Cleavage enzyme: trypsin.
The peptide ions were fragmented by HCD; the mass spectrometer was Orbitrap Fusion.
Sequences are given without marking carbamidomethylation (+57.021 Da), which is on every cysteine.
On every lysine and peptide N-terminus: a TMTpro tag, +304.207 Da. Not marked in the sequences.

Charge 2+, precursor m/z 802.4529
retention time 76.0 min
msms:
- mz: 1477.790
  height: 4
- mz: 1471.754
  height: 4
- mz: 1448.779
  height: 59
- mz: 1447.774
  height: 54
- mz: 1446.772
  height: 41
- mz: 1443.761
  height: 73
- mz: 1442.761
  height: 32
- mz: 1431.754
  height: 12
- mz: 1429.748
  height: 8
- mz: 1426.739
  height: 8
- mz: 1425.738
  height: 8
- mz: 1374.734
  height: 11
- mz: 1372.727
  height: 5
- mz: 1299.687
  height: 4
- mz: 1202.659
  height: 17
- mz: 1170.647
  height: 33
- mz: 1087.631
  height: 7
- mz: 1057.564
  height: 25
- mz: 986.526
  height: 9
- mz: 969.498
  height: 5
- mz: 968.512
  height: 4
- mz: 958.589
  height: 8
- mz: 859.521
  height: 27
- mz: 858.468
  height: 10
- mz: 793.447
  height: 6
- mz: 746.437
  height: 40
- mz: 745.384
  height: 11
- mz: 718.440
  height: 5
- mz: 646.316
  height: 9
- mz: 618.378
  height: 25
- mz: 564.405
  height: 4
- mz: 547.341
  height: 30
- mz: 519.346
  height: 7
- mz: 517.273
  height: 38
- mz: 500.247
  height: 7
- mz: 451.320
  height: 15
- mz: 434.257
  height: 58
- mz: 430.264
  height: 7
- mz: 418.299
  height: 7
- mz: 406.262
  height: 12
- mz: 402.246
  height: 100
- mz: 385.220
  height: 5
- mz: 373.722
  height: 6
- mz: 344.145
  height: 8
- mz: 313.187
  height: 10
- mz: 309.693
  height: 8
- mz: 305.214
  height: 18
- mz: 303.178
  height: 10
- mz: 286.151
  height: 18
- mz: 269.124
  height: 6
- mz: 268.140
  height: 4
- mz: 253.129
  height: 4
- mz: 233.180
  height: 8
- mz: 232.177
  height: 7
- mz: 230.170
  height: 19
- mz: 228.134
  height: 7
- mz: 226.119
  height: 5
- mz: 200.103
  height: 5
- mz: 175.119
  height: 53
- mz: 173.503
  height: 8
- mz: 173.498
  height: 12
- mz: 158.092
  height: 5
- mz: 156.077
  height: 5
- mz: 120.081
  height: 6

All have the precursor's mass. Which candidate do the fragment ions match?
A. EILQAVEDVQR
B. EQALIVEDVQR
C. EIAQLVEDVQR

EIAQLVEDVQR, listed as C. Looking at matched b and y ions, we get 14 for A, 14 for B and 18 for C.

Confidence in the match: confident
Fragment assignments: 175.119: y1, 303.178: y2, 402.246: y3, 517.273: y4, 646.316: y5, 745.384: y6, 858.468: y7, 986.526: y8, 1057.564: y9, 1170.647: y10, 434.257: b1, 547.341: b2, 618.378: b3, 746.437: b4, 859.521: b5, 958.589: b6, 1087.631: b7, 1202.659: b8, 158.092: y1-NH3, 286.151: y2-NH3, 385.220: y3-NH3, 500.247: y4-NH3, 968.512: y8-H2O, 969.498: y8-NH3, 406.262: a1, 519.346: a2, 718.440: a4, 793.447: parent-H2O++, 200.103: int AQ, 228.134: int VQ, 313.187: int IAQ, 344.145: int VED, 305.214: tag ion